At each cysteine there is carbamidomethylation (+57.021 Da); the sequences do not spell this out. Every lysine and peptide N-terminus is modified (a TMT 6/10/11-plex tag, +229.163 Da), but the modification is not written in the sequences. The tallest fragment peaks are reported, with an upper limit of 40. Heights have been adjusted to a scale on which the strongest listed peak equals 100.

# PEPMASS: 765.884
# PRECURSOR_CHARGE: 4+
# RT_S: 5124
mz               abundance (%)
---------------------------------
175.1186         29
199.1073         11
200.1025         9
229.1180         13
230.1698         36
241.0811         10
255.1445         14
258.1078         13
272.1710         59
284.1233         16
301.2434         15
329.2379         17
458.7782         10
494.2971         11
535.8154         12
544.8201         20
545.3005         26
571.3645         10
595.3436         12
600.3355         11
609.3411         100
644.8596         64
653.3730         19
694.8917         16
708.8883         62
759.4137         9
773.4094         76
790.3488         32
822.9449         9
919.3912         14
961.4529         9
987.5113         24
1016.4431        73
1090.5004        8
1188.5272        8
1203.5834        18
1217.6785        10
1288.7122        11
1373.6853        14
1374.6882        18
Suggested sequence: KAEEATEAQEVVEATPEGACTEPR, probability 99%
Formula: C122[13C]8H212N32[15N]2O48S
Theoretical neutral mass: 3059.5123 Da
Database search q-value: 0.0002
From protein: Surfeit locus protein 6 (SURF6, O75683)
Residues the ladder does not order: K1-E4, V12-E13, A14-T15, G18-E22
Fragment assignments: 175.1186 = y1; 199.1073 = TP internal; 200.1025 = AQ internal; 229.1180 = EV internal; 230.1698 = whole tag; 255.1445 = y2-17; 258.1078 = QE internal; 272.1710 = y2; 284.1233 = PEG internal; 458.7782 = b4^2; 494.2971 = b5^2; 535.8154 = b6-18^2; 544.8201 = b6^2; 600.3355 = b7-18^2; 609.3411 = b7^2; 644.8596 = b8^2; 708.8883 = b9^2; 773.4094 = b10^2; 790.3488 = y7; 822.9449 = b11^2; 919.3912 = y8; 1016.4431 = y9; 1188.5272 = y11; 1217.6785 = b7; 1288.7122 = b8

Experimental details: Source organism: Homo sapiens. Experimental condition: strain: KKU-100; material: biliary tract cancer cells; extract: whole proteome. Proteins were digested with trypsin. MS used: Q Exactive.